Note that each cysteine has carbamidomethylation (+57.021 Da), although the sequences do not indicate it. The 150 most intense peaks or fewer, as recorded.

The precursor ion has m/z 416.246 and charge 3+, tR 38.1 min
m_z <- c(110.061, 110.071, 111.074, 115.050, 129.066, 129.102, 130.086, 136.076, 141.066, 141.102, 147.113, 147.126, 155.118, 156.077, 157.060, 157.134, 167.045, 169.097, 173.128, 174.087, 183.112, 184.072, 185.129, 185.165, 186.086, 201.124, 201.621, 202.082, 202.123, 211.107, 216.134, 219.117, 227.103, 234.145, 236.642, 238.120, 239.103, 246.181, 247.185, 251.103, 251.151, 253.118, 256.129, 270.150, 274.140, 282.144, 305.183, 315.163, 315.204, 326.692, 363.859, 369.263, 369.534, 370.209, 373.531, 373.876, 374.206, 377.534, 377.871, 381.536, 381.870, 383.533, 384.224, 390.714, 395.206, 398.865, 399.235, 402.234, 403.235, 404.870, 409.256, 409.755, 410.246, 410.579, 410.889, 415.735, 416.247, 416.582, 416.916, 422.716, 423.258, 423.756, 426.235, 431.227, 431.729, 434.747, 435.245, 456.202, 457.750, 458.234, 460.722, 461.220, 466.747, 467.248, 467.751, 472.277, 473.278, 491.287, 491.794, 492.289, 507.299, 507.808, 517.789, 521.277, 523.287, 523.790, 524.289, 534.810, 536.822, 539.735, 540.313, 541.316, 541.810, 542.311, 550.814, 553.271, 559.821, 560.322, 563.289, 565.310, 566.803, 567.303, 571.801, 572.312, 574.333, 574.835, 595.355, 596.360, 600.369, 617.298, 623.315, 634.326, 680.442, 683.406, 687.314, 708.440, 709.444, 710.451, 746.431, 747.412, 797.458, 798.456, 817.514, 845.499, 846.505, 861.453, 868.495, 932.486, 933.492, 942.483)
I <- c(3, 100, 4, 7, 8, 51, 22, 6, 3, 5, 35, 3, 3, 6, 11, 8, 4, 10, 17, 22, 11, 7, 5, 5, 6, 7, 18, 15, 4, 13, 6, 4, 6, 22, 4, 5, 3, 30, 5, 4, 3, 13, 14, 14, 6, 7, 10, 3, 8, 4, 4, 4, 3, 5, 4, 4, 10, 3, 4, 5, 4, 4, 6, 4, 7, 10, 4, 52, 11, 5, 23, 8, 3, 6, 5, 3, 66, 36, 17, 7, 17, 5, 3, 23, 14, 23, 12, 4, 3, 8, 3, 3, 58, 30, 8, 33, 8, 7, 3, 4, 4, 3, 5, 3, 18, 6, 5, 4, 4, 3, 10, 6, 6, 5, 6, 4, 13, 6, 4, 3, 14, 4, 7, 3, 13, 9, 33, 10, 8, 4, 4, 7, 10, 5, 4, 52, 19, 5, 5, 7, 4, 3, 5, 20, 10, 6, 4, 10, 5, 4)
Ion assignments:
  110.071 H immonium
  111.074 H immonium+i
  129.102 y1-H2O
  130.086 y1-NH3
  141.102 int PA-CO
  147.113 y1
  169.097 int PA
  185.165 a2
  201.621 y4(2+)
  202.123 y4(2+)+i
  216.134 y2-H2O
  227.103 int PE
  234.145 y2
  238.120 int PAS-H2O
  251.151 int LH
  256.129 int PAS
  270.150 y5(2+)
  305.183 y3
  326.692 y6(2+)
  369.263 b3
  384.224 y4-H2O
  402.234 y4
  403.235 y4+i
  410.246 precursor-H2O(3+)
  416.247 precursor(3+)
  416.582 precursor(3+)+i
  416.916 precursor(3+)+2i
  423.258 b7(2+)
  423.756 b7(2+)+i
  431.227 y8-NH3(2+)
  431.729 y8-NH3(2+)+i
  507.299 b9(2+)
  517.789 y9(2+)
  521.277 y5-H2O
  541.810 b10-H2O(2+)
  542.311 b10-H2O(2+)+i
  550.814 b10(2+)
  574.333 y10(2+)
  574.835 y10(2+)+i
  595.355 b5
  596.360 b5+i
  680.442 a6
  708.440 b6
  709.444 b6+i
  710.451 b6+2i
  845.499 b7
  846.505 b7+i
  861.453 y8-NH3
Assignment: VIRPELHPASK (confidence 99%)
Modified residues: none
Formula: C56H95N17O15
Calculated monoisotopic mass: 1245.7194 Da
Share of listed intensity explained: 50%
Cleavages seen: 9 of 10
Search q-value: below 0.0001
Residues whose order the peaks leave open: P4-E5
Probable co-eluting peptide: NSLANM[Oxidation]KPEVK, charge 3, m/z 416.22; its peaks: b2 202.082, y2 246.181, y4 472.277, y5 600.369, y6 747.412, y8 932.486

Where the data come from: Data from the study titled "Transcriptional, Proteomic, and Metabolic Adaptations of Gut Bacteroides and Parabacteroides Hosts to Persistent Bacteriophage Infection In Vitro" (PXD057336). The peptides result from digestion with trypsin. The fragmentation method was HCD, and the measurements were made on Orbitrap Exploris 480.